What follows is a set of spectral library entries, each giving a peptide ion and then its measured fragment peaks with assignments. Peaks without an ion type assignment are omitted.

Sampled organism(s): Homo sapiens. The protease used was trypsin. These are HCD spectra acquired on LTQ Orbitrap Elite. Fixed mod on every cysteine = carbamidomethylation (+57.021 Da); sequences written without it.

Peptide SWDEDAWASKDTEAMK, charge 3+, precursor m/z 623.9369
129.10  22 [y1-H2O];
130.09  13 [y1-NH3];
147.11  24 [y1];
159.09  41 [imm(W)];
217.08  11 [int. DT];
230.13  3 [int. AW-CO];
245.08  17 [int. DE];
246.12  100 [a2];
258.12  6 [int. AW];
274.12  35 [b2];
278.15  11 [y2];
302.11  4 [int. WD];
316.11  3 [int. EDA];
349.19  12 [y3];
360.10  41 [int. DED];
373.15  3 [int. DAW];
389.14  4 [b3];
431.14  22 [int. DEDA];
478.23  3 [y4];
490.74  5 [y9++];
579.28  12 [y5];
583.78  12 [y10++];
619.30  11 [y11++];
676.81  9 [y12++];
694.30  14 [y6];
741.33  11 [y13++];
798.85  32 [y14++];
822.40  8 [y7];
892.40  3 [y8-NH3];
909.43  32 [y8];
980.47  49 [y9];
1166.55  18 [y10];
1237.59  4 [y11]
Confidence: high